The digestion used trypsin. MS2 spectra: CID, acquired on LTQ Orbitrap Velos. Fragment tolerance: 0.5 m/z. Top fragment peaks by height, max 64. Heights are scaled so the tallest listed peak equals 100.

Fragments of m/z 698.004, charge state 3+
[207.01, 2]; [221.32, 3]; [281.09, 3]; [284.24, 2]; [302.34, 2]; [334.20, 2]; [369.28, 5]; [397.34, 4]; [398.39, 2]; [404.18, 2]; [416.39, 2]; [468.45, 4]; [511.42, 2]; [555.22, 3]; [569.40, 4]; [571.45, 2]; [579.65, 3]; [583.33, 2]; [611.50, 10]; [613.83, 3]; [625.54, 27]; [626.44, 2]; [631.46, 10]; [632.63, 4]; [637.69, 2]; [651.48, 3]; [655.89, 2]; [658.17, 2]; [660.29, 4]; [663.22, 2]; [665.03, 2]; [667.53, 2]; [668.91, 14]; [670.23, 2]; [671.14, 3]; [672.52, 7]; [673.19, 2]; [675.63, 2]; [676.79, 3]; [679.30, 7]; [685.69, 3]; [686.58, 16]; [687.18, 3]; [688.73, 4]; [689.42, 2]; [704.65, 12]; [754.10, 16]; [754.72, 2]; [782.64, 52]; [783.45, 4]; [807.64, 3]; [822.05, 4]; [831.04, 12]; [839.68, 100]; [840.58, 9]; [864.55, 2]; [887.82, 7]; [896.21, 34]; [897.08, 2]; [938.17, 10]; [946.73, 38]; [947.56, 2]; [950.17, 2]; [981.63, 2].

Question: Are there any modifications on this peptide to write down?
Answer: Yes, report oxidation on M18.

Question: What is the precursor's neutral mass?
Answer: 2090.990 Da; that is (m/z − 1.00728) times 3.

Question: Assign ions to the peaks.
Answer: {"611.50": "y10^2", "668.91": "y11^2 +D", "704.65": "y12^2 +A", "754.10": "y13^2 +V", "782.64": "y14^2 +G", "839.68": "y15^2 +N", "896.21": "y16^2 +I", "946.73": "y17^2 +T", "631.46": "y17^3", "302.34": "b3 +SLT", "625.54": "y17-18^3", "397.34": "b4-18"}

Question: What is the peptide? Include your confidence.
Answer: SLTINGVADDDALAEERM[+15.9949]R
Confidence in the match: 99%

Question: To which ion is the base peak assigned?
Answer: Peak at m/z 839.68, assigned y15^2: the last 15 residues (NGVADDDALAEERMR), charge 2+.

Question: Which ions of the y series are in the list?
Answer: y10, y11, y12, y13, y14, y15, y16 and y17.